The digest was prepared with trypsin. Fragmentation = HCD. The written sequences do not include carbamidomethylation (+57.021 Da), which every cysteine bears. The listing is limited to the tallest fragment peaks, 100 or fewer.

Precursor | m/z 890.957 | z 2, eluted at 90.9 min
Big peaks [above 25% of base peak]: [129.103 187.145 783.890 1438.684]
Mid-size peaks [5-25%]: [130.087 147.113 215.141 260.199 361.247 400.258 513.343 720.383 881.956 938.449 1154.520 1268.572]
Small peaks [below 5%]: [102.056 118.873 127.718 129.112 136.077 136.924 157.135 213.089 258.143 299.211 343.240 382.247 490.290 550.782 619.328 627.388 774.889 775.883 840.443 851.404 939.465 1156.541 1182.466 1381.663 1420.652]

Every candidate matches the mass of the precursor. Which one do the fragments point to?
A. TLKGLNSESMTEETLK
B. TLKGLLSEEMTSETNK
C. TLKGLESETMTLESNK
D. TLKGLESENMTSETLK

TLKGLNSESMTEETLK, labeled A.

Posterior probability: 99%
Peak assignments:
imm E: 102.06
y1-H2O: 129.10
y1-NH3: 130.09
y1: 147.11
a2: 187.15
b2: 215.14
y2: 260.20
LKG internal: 299.21
b3: 343.24
y3: 361.25
b4-H2O: 382.25
b4: 400.26
y4: 490.29
b5: 513.34
y5: 619.33
b6: 627.39
y6: 720.38
y14-H2O++: 774.89
y14++: 783.89
y15++: 840.44
parent-H2O++: 881.96
y8: 938.45
y10: 1154.52
y11: 1268.57
y12: 1381.66
b13: 1420.65
y13: 1438.68